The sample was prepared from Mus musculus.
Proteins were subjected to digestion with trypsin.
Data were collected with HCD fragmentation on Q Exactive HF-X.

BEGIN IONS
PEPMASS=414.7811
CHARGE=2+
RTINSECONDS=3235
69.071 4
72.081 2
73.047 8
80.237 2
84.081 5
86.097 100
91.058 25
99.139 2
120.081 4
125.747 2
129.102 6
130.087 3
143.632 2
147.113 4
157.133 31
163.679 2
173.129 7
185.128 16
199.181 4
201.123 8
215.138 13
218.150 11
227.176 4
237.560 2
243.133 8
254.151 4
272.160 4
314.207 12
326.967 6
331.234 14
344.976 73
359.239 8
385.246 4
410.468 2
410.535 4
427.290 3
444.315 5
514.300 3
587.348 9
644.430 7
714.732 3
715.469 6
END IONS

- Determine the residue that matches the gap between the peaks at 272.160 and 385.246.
  The interval measures 113.086 and matches leucine or isoleucine (L/I), residue mass 113.084.

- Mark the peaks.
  {"147.113": "y1 +K", "218.150": "y2 +A", "331.234": "y3 +L", "444.315": "y4 +L", "644.430": "y6 +SL", "715.469": "y7 +A", "185.128": "b2 +IA", "272.160": "b3 +S", "385.246": "b4 +L", "129.102": "y1-18", "130.087": "y1-17", "201.123": "y2-17", "314.207": "y3-17", "427.290": "y4-17", "254.151": "b3-18", "157.133": "a2", "199.181": "internal-LL-28", "227.176": "internal-LL", "84.081": "immonium K-17", "86.097": "immonium L/I"}

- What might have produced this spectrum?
  IASLLLAK - firm, 99%